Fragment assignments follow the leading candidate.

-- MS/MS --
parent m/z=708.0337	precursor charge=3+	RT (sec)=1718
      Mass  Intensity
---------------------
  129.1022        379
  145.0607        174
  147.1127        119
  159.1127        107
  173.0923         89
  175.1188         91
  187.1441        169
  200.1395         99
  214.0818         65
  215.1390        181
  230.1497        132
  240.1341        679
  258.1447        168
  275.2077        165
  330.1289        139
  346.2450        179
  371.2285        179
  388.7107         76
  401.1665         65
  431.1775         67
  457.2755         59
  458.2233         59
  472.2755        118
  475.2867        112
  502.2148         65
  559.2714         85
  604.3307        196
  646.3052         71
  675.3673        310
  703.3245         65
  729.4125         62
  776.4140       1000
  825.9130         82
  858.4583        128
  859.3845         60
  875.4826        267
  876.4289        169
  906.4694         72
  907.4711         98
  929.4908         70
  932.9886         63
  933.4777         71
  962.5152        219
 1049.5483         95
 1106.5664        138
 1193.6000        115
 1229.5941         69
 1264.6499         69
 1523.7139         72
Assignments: y1 +K at 147.1127, y2 +K at 275.2077, y3 +A at 346.2450, y4 +E at 475.2867, y5 +E at 604.3307, y6 +A at 675.3673, y7 +T at 776.4140, y7++ at 388.7107, y8 +V at 875.4826, y9 +S at 962.5152, y10 +S at 1049.5483, y11 +G at 1106.5664, y12 +S at 1193.6000, y16++ at 825.9130, y17++ +T at 876.4289, b1 +(+43.01)-T at 145.0607, b2 +L at 258.1447, b3 +I at 371.2285, b4 +T at 472.2755, b6 +KE at 729.4125, b7 +E at 858.4583, b8 +A at 929.4908, y1-H2O at 129.1022, y4-H2O at 457.2755, b2-H2O at 240.1341, b12-H2O at 1229.5941, a2 at 230.1497, int(TA) at 173.0923, int(IT-CO) at 187.1441, int(AK) at 200.1395, int(IT) at 215.1390, int(EEA) at 330.1289, int(AEEA) at 401.1665, int(TAEE) at 431.1775, int(KEEA) at 458.2233
Sequences that fit:
* (+43.01)-TLITKEEASGSSVTAEEAKK (prob. 0.99)
PTMs: carbamylation on the N-terminus
Theoretical neutral mass: 2121.0801 Da
Precursor mass error: -0.4 ppm
Share of listed intensity explained: 86%
Backbone bonds with an ion: 18 of 19
Species: Homo sapiens
Measured neutral mass: 2121.079 Da
Residues whose order the peaks leave open: K5-E6

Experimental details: Species of origin: Homo sapiens. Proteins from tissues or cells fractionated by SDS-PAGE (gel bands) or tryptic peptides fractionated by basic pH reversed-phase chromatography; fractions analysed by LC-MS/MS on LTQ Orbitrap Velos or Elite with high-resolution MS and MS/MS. Sample details: clinical group: histologically normal; time: adult; material: natural killer cells; extract: basic reversed-phase peptide fractionation; method: basic reversed-phase fractionation, LTQ Orbitrap Elite; fraction: 16. Fragmented using HCD.